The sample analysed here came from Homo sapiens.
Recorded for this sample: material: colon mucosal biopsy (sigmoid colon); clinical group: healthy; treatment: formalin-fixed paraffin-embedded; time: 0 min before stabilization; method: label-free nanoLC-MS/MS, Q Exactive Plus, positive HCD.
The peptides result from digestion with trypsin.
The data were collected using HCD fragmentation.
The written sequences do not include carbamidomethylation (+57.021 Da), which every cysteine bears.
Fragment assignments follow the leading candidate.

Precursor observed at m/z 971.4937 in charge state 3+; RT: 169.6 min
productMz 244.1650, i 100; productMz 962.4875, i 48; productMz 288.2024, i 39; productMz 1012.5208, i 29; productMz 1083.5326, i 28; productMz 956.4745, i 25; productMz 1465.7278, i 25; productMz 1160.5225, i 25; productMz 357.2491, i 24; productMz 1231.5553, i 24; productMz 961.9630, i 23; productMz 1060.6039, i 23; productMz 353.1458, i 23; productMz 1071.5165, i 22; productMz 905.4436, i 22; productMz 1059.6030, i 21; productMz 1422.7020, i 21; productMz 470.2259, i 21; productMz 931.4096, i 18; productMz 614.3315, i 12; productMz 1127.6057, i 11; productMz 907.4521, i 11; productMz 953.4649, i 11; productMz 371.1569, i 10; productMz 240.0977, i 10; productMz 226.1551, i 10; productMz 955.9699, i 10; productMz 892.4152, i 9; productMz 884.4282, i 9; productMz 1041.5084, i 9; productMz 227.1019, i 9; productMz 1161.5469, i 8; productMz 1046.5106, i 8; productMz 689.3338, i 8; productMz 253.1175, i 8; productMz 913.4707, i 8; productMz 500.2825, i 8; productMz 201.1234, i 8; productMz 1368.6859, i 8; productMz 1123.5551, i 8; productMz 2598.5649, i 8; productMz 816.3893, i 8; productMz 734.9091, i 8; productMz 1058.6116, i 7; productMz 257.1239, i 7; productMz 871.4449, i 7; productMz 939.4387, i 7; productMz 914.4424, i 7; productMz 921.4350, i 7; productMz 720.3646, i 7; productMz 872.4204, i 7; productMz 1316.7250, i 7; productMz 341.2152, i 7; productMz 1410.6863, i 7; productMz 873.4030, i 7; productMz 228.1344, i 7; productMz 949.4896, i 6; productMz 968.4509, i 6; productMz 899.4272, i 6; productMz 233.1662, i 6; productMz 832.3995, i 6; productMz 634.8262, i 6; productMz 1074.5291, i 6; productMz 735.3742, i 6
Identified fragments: 288.2024 = y(2), 500.2825 = y(4), 614.3315 = y(5), 816.3893 = y(7), 931.4096 = y(8), 1160.5225 = y(10), 1231.5553 = y(11), 226.1551 = b(2), 913.4707 = b(8), 1012.5208 = b(9), 634.8262 = b(11)(2+), 1123.5551 = b(10)-NH3, 1083.5326 = b(20)-NH3(2+)
Ranking: {"KPSETQELVQQVLSLATQDSDNPDLR selected as M+1": "strong"}
PTMs: none; Formula: C122H203N35O47; Calculated monoisotopic mass: 2910.4571 Da; Matched intensity: 24%; Bonds covered: 11 of 25; Species: Homo sapiens; Stretches of unproven order: K1-P2, S3-L8, V12-L15, T17-Q18, S20-D21, P23-D24, L25-R26